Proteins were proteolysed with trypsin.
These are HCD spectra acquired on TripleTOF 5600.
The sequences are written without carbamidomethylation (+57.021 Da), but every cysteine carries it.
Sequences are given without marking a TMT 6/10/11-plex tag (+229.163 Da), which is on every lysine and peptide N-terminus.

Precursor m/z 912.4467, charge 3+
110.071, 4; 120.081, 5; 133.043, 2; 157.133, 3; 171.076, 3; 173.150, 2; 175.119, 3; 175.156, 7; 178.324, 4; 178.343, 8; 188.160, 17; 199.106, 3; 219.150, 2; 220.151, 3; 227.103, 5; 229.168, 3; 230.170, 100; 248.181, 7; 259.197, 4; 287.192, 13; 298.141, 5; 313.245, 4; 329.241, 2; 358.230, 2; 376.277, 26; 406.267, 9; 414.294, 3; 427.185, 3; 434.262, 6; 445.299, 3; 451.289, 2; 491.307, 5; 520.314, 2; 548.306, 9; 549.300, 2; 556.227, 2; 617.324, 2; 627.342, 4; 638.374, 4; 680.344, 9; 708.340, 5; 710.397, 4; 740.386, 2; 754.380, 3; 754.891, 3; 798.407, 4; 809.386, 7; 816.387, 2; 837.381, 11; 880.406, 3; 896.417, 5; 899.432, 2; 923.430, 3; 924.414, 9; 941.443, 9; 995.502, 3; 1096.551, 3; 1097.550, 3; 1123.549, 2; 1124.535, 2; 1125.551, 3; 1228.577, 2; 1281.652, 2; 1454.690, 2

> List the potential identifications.
1) GFNCESKPEAEETCFDK (secure, 99%)

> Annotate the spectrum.
376.277 is y1 | 491.307 is y2 | 638.374 is y3 | 798.407 is y4 | 1228.577 is y8 | 287.192 is b1 | 434.262 is b2 | 548.306 is b3 | 708.340 is b4 | 837.381 is b5 | 924.414 is b6 | 259.197 is a1 | 406.267 is a2 | 520.314 is a3 | 680.344 is a4 | 809.386 is a5 | 896.417 is a6 | 298.141 is internal-PEA | 427.185 is internal-PEAE | 556.227 is internal-PEAEE | 120.081 is immonium F | 133.043 is immonium C(cam) | 230.170 is intact tag

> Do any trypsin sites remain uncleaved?
There are none.

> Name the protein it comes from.
Fibronectin (FN1, P02751), residues 84 to 100.

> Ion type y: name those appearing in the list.
y1, y2, y3, y4 and y8.